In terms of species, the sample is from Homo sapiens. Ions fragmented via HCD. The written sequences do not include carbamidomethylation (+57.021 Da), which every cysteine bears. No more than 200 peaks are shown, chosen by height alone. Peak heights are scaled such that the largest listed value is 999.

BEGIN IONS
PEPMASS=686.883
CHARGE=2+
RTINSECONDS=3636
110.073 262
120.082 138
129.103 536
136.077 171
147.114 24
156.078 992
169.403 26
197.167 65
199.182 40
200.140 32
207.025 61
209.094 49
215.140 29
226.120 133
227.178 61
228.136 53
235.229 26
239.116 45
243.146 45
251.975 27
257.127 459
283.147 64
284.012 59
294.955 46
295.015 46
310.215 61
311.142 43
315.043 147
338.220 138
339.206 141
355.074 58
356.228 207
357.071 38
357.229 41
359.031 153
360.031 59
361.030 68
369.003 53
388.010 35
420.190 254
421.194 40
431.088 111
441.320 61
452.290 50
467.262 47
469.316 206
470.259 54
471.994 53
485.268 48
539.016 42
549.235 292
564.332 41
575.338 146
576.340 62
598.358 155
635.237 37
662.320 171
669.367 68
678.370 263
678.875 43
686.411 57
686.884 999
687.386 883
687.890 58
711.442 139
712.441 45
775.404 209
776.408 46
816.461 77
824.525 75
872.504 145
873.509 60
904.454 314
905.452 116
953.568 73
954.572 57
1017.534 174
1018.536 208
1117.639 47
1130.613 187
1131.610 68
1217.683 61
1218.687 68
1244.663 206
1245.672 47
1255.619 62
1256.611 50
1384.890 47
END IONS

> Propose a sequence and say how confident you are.
KNLLELIEYTH
Probability correct: 99%
Next best: none

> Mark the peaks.
110.073 -> Imm-H | 136.077 -> Imm-Y | 156.078 -> y1+ | 199.182 -> internal LL-CO | 200.140 -> internal NL-CO | 226.120 -> b2-NH3+ | 227.178 -> internal LL | 228.136 -> internal NL | 239.116 -> y2-H2O+ | 243.146 -> b2+ | 257.127 -> y2+ | 338.220 -> b3-H2O+ | 339.206 -> b3-NH3+ | 356.228 -> b3+ | 357.229 -> b3+ isotope | 420.190 -> y3+ | 421.194 -> y3+ isotope | 441.320 -> a4+ | 452.290 -> b4-NH3+ | 469.316 -> b4+ | 549.235 -> y4+ | 598.358 -> b5+ | 662.320 -> y5+ | 678.370 -> p-NH3++ | 678.875 -> p-NH3++ isotope | 686.884 -> p++ | 687.386 -> p++ isotope | 687.890 -> p++ 2nd isotope | 711.442 -> b6+ | 712.441 -> b6+ isotope | 775.404 -> y6+ | 776.408 -> y6+ isotope | 824.525 -> b7+ | 904.454 -> y7+ | 905.452 -> y7+ isotope | 953.568 -> b8+ | 954.572 -> b8+ isotope | 1017.534 -> y8+ | 1018.536 -> y8+ isotope | 1130.613 -> y9+ | 1131.610 -> y9+ isotope | 1217.683 -> b10+ | 1218.687 -> b10+ isotope | 1244.663 -> y10+ | 1245.672 -> y10+ isotope

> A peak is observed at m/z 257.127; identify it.
For m/z 257.127, the assignment is y2+: the last 2 residues (TH), charge 1+.

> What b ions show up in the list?
b2, b3, b4, b5, b6, b7, b8 and b10.

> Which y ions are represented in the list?
y1, y2, y3, y4, y5, y6, y7, y8, y9 and y10.